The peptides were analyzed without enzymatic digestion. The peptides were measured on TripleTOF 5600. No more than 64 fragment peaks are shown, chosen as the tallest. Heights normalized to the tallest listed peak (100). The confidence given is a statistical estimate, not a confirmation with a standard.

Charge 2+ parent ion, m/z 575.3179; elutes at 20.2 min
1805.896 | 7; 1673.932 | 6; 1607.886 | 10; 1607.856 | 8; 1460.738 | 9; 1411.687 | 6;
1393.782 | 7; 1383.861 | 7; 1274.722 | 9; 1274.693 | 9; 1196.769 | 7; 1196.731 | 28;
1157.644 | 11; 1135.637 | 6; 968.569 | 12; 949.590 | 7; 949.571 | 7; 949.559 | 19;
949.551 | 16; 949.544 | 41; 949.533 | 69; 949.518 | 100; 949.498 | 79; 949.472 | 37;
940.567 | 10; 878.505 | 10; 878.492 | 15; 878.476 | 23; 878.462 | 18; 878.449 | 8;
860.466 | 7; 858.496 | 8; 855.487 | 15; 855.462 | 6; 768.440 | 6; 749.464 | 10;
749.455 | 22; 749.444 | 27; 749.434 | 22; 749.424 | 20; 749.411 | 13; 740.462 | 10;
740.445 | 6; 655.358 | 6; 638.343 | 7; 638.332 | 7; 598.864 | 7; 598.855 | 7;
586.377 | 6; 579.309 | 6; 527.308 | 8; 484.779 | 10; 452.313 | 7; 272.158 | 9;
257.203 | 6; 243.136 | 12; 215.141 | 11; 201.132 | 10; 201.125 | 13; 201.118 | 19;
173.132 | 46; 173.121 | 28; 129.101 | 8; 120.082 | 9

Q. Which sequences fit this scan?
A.
1. TVAEGLRQLY: 99%

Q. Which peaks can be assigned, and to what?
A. a2 (173.132) | b2 (201.125) | b3 (272.158) | b9 2+ (484.779) | y4 (579.309) | y6 (749.434) | b8 (855.462) | y7-H2O (860.466) | y7 (878.476) | a9 (940.567) | y8 (949.518) | b9 (968.569)

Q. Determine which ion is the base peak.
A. That peak, m/z 949.518, is y8: the last 8 residues (AEGLRQLY), charge 1+.

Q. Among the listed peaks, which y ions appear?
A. y4, y6, y7 and y8.

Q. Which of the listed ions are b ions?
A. b2, b3, b8 and b9.

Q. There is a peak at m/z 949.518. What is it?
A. Identity of m/z 949.518: y8 - the last 8 residues (AEGLRQLY), charge 1+.